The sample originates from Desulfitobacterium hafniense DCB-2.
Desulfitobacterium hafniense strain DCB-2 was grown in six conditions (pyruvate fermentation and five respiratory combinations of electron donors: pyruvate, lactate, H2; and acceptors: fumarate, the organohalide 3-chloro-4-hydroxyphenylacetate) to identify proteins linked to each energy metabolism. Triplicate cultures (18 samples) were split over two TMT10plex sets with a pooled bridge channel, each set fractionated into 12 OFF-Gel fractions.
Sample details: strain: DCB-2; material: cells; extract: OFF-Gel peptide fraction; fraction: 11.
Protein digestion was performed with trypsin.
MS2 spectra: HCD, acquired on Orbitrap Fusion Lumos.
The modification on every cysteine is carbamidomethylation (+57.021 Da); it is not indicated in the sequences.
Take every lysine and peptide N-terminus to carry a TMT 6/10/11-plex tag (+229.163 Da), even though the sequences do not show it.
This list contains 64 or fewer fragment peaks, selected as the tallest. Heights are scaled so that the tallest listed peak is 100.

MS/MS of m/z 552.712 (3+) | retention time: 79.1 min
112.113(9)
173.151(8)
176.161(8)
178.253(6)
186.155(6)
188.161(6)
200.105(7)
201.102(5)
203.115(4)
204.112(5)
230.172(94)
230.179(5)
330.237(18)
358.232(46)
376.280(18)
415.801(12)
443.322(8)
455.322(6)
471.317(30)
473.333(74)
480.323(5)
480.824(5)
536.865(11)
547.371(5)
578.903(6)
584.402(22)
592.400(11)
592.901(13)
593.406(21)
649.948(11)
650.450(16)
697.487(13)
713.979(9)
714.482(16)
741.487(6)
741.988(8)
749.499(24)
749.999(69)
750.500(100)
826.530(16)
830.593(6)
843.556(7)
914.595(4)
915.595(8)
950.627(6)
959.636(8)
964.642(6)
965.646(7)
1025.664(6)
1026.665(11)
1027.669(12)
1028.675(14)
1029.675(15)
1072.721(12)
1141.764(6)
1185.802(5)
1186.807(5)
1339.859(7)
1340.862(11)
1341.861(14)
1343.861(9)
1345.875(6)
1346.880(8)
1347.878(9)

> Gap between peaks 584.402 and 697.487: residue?
The two peaks differ by 113.085; this matches leucine or isoleucine (L/I), residue mass 113.084.

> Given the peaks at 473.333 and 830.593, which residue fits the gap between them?
The peaks are 357.260 apart, matching lysine (K) with a TMT 6/10/11-plex tag with residue mass 357.258.

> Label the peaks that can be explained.
230.172 -> tag ion; 330.237 -> a1; 358.232 -> b1; 376.280 -> y1; 415.801 -> y3²⁺; 443.322 -> a2; 455.322 -> y2-H2O; 471.317 -> b2; 473.333 -> y2; 480.323 -> y4²⁺; 480.824 -> y4²⁺ isotope; 536.865 -> y5²⁺; 584.402 -> b3; 592.400 -> b6²⁺; 592.901 -> b6²⁺ isotope; 593.406 -> y6²⁺; 649.948 -> y7²⁺; 650.450 -> y7²⁺ isotope; 697.487 -> b4; 826.530 -> b5; 830.593 -> y3; 959.636 -> y4; 1072.721 -> y5; 1185.802 -> y6; 1186.807 -> y6 isotope

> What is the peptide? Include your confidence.
QIILEKPK (0.99)

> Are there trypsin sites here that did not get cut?
No missed cleavages.

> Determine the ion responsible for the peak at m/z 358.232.
The identity of the m/z 358.232 peak is b1: the first residue (Q), charge 1+.

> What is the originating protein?
Amidohydrolase 2 (Dhaf_1832, B8FQI4), residues 48 to 55.